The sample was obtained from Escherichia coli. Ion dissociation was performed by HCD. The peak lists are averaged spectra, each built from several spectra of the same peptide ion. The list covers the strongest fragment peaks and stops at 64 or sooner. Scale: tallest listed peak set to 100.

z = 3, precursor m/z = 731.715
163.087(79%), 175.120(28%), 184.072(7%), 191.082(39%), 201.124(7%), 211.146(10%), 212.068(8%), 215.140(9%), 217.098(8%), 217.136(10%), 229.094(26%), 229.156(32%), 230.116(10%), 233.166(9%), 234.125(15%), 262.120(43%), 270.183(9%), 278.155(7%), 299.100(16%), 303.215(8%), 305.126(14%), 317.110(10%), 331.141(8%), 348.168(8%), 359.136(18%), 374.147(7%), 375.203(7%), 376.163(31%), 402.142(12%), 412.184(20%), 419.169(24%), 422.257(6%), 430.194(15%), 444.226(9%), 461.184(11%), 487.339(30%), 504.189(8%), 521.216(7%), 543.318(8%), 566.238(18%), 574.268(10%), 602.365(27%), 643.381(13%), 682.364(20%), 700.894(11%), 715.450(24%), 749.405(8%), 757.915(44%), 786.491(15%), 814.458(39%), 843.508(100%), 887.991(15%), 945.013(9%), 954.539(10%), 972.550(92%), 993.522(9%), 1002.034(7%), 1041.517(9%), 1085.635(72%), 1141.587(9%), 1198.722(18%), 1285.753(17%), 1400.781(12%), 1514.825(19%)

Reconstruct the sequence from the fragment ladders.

With a charge of 3+, the precursor at m/z 731.715 amounts to 2192.123 Da as a neutral molecule.

y ladder, starting at 19.018 for water plus a proton, read from the C-terminus:
y1 175.120: +156.102 = R
y2 303.215: +128.095 = K
y4 487.339: +184.124 = a gap that may be A + L/I (this step gives no order)
y5 602.365: +115.026 = D
y6 715.450: +113.085 = L/I
y7 786.491: +71.041 = A
y8 843.508: +57.017 = G
y9 972.550: +129.042 = E
y10 1085.635: +113.085 = L/I
y11 1198.722: +113.087 = L/I
y12 1285.753: +87.031 = S
y13 1400.781: +115.028 = D
y14 1514.825: +114.044 = N
From the final y ion to the full peptide (MH+): 678.31 = an unread stretch

Start at 1.007 (a proton) and follow the b series from the N-terminus:
b1 191.082: +190.075 = F with the terminal +43.01
b2 305.126: +114.044 = N
b3 419.169: +114.043 = N
b4 566.238: +147.069 = F

Joining the ladders at b 566.238 and y 1514.825: 113.07 = L/I

These singly charged ions give only part of the sequence: (+43.01)-FNNFLNDSLLEGALD[gap 184.124]KR. Mass does not tell L from I, so L stands for either.

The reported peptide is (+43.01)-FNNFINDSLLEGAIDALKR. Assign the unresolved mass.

AL weighs 184.121, for the gap of 184.124.
The whole peptide comes to 2192.123 Da, against 2192.123 measured.

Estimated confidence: 99%
Labelled peaks: 163.087 = a1, 175.120 = y1, 191.082 = b1, 201.124 = internal SL, 229.094 = internal NN, 234.125 = internal NF-CO, 262.120 = internal NF, 299.100 = internal NDS-H2O, 303.215 = y2, 305.126 = b2, 317.110 = internal NDS, 375.203 = internal NFI, 376.163 = internal NNF, 402.142 = b3-NH3, 419.169 = b3, 422.257 = y8 2+, 430.194 = internal INDS, 487.339 = y4, 543.318 = y10 2+, 566.238 = b4, 602.365 = y5, 643.381 = y12 2+, 700.894 = y13 2+, 715.450 = y6, 749.405 = y14-NH3 2+, 757.915 = y14 2+, 786.491 = y7, 814.458 = y15 2+, 843.508 = y8, 887.991 = y16 2+, 945.013 = y17 2+, 954.539 = y9-H2O, 972.550 = y9, 993.522 = y18-NH3 2+, 1002.034 = y18 2+, 1085.635 = y10, 1198.722 = y11, 1285.753 = y12, 1400.781 = y13, 1514.825 = y14